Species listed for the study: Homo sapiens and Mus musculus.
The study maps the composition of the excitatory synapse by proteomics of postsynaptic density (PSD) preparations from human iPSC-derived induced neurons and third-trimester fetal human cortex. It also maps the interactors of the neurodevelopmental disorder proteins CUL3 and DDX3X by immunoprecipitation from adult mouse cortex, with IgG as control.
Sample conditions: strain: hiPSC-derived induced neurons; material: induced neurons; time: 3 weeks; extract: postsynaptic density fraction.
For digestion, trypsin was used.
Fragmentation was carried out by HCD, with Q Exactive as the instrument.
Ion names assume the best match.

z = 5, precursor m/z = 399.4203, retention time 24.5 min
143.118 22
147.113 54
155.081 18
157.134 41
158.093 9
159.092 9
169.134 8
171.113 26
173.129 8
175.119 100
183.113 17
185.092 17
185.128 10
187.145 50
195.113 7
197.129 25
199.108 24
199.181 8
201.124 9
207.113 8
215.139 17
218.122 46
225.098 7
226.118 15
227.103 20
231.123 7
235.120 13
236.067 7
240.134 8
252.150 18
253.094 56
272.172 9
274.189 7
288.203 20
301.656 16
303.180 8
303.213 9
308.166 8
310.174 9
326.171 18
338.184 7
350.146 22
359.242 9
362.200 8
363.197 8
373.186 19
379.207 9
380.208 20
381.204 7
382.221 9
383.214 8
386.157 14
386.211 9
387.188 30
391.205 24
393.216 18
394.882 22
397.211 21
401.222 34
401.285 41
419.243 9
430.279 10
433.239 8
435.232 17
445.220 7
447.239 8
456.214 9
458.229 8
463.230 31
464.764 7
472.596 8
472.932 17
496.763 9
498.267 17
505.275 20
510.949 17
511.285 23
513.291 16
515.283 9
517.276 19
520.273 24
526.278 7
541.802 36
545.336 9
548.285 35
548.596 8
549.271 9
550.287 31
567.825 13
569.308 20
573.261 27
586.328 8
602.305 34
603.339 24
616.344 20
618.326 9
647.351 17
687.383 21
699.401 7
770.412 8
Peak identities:
* 147.113 = y(1) +K
* 362.200 = y(3) +SQ
* 433.239 = y(4) +A
* 520.273 = y(5) +S
* 770.412 = y(7) +HL
* 567.825 = y(10)²⁺ +HVK
* 603.339 = y(11)²⁺ +A
* 510.949 = y(14)³⁺ +PEV
* 253.094 = b(2) +DH
* 350.146 = b(3) +P
* 463.230 = b(4) +L
* 548.285 = b(10)²⁺
* 445.220 = b(4)-H2O
* 225.098 = a(2)
* 435.232 = a(4)
* 511.285 = y(14)³⁺ iso1
Assignment: DHPLPEVAHVKHLSASQK (99%)
Mods: none | Formula: C88H141N27O26 | Matched intensity: 20% | Bonds covered: 11 of 17 | Source protein: Cytochrome c oxidase subunit 4 isoform 1, mitochondrial (COX4I1, P13073) | Residues: 43-60 | Species: Homo sapiens | Observed mass: 1992.065 Da | Order not shown by the fragments: D1-H2, P5-V7, H9-V10, H12-L13, S16-Q17